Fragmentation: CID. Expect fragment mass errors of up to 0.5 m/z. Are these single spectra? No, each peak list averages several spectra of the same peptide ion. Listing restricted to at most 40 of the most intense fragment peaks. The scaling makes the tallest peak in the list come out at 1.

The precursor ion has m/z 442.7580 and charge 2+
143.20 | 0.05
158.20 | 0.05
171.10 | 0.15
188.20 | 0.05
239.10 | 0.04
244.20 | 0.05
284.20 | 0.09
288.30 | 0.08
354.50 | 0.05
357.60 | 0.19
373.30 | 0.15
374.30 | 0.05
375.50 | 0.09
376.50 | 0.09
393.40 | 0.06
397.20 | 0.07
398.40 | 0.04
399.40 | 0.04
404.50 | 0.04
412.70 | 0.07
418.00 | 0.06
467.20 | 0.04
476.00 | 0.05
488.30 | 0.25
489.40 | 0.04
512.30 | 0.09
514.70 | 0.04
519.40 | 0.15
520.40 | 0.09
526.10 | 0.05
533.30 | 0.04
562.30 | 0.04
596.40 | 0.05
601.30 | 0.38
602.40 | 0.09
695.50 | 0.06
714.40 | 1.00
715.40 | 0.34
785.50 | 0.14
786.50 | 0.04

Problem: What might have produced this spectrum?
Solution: VALLDPEK 99%

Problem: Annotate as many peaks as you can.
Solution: 714.40 y6; 601.30 y5; 715.40 y6 iso1; 488.30 y4; 357.60 y6^2; 373.30 y3; 171.10 b2; 785.50 y7; 512.30 b5; 284.20 b3; 602.40 y5 iso1; 397.20 b4; 393.40 y7^2; 143.20 a2; 374.30 y3 iso1; 489.40 y4 iso1; 786.50 y7 iso1

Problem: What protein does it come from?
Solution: DNA-binding transcriptional activator DecR (decR, P0ACJ5), residues 52 to 59.

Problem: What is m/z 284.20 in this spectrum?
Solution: The signal at m/z 284.20 corresponds to b3, namely the first 3 residues (VAL), charge 1+.

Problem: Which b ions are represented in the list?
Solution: b2, b3, b4 and b5.

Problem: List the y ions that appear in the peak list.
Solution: y3, y4, y5, y6 and y7.